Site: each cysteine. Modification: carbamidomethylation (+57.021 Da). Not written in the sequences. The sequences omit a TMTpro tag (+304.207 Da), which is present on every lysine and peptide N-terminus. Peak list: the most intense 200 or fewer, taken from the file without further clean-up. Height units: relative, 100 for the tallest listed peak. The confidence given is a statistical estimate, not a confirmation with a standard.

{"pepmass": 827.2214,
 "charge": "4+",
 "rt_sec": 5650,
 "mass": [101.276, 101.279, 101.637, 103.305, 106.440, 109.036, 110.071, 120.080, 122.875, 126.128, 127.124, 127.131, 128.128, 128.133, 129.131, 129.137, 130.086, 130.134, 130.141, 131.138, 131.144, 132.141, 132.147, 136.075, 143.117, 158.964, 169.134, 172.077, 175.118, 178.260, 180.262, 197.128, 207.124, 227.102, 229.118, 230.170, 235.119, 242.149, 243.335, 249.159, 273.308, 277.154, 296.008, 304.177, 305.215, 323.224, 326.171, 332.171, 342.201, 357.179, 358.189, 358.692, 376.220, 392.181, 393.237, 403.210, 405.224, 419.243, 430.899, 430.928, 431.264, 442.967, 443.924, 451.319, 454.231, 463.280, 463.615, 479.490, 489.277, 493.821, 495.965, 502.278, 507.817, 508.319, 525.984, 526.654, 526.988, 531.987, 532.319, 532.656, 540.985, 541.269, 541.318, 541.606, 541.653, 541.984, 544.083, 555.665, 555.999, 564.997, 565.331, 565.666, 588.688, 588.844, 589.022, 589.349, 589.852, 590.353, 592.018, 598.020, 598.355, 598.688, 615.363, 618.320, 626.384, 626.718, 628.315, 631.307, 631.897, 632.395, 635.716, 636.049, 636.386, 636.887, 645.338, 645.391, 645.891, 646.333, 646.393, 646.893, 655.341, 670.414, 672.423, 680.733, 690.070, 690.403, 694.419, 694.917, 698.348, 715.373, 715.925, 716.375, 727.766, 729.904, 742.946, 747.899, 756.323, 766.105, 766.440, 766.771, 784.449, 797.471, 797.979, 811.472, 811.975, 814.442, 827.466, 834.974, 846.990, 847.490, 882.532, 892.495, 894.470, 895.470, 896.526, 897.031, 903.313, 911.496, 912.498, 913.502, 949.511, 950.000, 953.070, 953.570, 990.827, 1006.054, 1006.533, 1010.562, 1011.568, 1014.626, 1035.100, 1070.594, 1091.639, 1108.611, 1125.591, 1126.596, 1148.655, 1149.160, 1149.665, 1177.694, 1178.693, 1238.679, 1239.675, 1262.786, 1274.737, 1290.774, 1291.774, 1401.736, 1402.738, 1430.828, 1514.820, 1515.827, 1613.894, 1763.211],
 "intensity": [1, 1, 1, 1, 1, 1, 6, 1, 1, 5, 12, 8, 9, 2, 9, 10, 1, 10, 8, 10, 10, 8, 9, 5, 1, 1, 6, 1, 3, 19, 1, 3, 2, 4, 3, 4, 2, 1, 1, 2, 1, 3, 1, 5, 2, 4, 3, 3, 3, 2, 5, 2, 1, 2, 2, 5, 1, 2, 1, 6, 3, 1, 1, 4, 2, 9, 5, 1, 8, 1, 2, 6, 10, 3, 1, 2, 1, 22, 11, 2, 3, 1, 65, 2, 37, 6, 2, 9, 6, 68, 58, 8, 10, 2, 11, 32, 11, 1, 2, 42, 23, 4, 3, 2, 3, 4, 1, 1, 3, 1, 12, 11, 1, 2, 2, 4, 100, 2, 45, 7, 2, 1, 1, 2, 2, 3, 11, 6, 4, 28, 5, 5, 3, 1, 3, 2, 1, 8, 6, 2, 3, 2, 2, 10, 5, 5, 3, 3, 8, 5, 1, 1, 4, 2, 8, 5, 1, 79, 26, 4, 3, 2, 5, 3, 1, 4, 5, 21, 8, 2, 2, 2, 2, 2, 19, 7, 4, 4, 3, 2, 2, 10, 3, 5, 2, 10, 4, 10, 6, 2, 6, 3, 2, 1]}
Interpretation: RLTLPEYLPPHAVIYIDVPVPEVQSR (near certain)
Mods: only the fixed ones
Calculated monoisotopic mass: 3304.8508 Da
Mass error: +1.7 ppm
Share of listed intensity explained: 81%
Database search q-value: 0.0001
Taxon: Mus musculus
Residues whose order the peaks leave open: R1-E6, V23-S25
Explained peaks: immonium H (110.071), reporter ion (126.128), reporter ion (127.124), reporter ion (127.131), reporter ion (128.128), reporter ion (128.133), reporter ion (129.131), reporter ion (129.137), reporter ion (130.134), reporter ion (130.141), reporter ion (131.138), reporter ion (131.144), reporter ion (132.141), reporter ion (132.147), immonium Y (136.075), internal VP-28 (169.134), y1 (175.118), internal VP (197.128), internal PH-28 (207.124), internal PE (227.102), internal ID (229.118), internal PH (235.119), internal YL-28 (249.159), internal YL (277.154), cleaved tag (305.215), internal VPE (326.171), internal PPH (332.171), internal EVQ (357.179), y6(2+) (358.189), y6(2+)+i (358.692), internal VIY (376.220), internal YID (392.181), internal PPHA (403.210), internal PHAV (405.224), internal PEVQ (454.231), y4 (489.277), internal PPHAV (502.278), b6(2+) (507.817), b6(2+)+i (508.319), b11(3+) (541.318), b11(3+)+i (541.653), b11(3+)+2i (541.984), b12(3+) (564.997), b12(3+)+i (565.331), b12(3+)+2i (565.666), b7(2+) (589.349), b7(2+)+i (589.852), b7(2+)+2i (590.353), b13(3+) (598.020), b13(3+)+i (598.355), b13(3+)+2i (598.688), internal PPHAVI (615.363), y5 (618.320), b14(3+) (635.716), b14(3+)+i (636.049), b14(3+)+2i (636.386), b8-18(2+) (636.887), b8(2+) (645.891), b8(2+)+i (646.393), b8(2+)+2i (646.893), b15(3+) (690.070), b15(3+)+i (690.403), b9(2+) (694.419), b9(2+)+i (694.917), y6-17 (698.348), y6 (715.373), y6+i (716.375), b16(3+) (727.766), b10(2+) (742.946), b17(3+) (766.105), b17(3+)+i (766.440), b17(3+)+2i (766.771), b11(2+) (811.472), b11(2+)+i (811.975), y7 (814.442), b12(2+) (846.990), b12(2+)+i (847.490), y8-17 (894.470), y8-17+i (895.470), b13(2+) (896.526), b13(2+)+i (897.031), y8 (911.496), y8+i (912.498), y8+2i (913.502), b14(2+) (953.070), b14(2+)+i (953.570), y9 (1010.562), y9+i (1011.568), b6 (1014.626), y10 (1125.591), y10+i (1126.596), b17(2+) (1148.655), b17(2+)+i (1149.160), b17(2+)+2i (1149.665), b7 (1177.694), b7+i (1178.693), y11 (1238.679), y11+i (1239.675), a8 (1262.786), b8 (1290.774), b8+i (1291.774), y12 (1401.736), y12+i (1402.738), y13 (1514.820), y13+i (1515.827), y14 (1613.894)

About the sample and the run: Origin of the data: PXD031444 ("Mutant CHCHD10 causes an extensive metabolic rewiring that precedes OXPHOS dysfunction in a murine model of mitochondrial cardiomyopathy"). Biological source: Mus musculus. Conditions of this sample: material: heart. Cleavage enzyme: trypsin. These are HCD spectra acquired on Orbitrap Fusion Lumos.